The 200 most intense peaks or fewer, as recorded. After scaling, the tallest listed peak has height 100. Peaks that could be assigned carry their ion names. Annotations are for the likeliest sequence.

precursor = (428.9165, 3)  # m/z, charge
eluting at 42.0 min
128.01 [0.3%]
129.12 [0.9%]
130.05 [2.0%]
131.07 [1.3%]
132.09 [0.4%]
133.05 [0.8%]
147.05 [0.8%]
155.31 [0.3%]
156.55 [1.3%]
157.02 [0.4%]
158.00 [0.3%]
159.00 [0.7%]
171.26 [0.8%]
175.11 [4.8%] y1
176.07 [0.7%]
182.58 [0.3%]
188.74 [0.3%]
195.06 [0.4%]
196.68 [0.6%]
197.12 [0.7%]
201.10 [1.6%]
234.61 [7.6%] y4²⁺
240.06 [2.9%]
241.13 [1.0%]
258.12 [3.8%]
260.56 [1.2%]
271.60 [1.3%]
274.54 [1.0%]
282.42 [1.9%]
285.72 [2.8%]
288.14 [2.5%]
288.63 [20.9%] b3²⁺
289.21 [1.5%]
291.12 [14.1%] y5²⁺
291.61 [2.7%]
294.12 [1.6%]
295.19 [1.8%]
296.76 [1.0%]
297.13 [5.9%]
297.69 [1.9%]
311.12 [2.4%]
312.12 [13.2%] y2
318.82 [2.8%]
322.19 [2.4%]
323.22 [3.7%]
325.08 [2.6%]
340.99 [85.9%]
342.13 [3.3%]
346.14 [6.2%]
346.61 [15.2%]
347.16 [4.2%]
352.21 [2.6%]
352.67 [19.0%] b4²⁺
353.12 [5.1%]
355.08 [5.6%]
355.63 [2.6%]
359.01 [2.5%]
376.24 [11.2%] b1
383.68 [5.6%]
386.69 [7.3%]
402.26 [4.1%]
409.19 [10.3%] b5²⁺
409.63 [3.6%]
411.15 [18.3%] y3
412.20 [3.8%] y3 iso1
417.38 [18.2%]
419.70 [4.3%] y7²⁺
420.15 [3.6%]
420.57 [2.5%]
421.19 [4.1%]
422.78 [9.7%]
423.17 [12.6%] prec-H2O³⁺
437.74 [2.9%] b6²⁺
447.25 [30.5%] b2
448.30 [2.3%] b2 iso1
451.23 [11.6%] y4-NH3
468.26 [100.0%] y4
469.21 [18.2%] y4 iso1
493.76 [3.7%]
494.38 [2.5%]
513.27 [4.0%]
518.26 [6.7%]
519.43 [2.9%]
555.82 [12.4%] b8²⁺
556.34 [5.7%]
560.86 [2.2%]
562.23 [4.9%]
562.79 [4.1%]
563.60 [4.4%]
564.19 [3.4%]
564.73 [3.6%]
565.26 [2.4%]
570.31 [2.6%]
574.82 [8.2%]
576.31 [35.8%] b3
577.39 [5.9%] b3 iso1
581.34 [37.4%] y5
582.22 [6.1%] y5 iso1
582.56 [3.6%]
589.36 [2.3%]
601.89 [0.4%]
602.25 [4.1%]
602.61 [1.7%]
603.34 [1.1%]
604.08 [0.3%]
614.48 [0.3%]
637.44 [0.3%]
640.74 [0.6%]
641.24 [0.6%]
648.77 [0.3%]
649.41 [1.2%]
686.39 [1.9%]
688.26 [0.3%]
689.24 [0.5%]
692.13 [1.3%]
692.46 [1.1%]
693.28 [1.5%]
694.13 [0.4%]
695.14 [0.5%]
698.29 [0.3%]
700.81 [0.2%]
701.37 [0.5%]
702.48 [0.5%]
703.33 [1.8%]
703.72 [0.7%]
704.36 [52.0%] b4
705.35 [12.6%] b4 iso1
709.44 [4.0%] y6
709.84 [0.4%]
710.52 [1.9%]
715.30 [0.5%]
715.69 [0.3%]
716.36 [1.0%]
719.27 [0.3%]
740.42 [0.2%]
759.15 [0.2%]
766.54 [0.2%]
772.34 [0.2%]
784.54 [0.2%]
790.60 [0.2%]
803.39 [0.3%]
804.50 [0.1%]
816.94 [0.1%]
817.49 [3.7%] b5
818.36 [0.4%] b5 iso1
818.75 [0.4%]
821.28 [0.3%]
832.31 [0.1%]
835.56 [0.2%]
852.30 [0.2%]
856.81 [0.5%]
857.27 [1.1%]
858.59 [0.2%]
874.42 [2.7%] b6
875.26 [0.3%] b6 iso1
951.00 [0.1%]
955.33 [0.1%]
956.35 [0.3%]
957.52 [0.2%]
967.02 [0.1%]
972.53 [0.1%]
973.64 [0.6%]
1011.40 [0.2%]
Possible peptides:
  [+304.2071]-AAEQLGVHR | near certain
Modified residues: a TMTpro tag on the N-terminus
Elemental formula: C49[13C]7H94N16[15N]2O16
Monoisotopic mass: 1283.7271 Da
Explained intensity: 57%
Bond coverage: 8 of 8
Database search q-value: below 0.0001
Source protein: ABC transporter permease (KY5_7460, A0A291QLN6)
Location: 156-164
Protein's organism: Streptomyces formicae
Neutral mass: 1283.728 Da
Stretches of unproven order: none

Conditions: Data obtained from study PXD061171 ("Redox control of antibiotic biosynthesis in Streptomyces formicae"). The sample originates from Streptomyces formicae. The sample: material: whole-cell biomass; medium: SFM agar; time: 5 days growth. The proteins had been digested by trypsin. The spectra come from Orbitrap Eclipse, and fragmentation was by CID. Fragment tolerance: 0.5 m/z.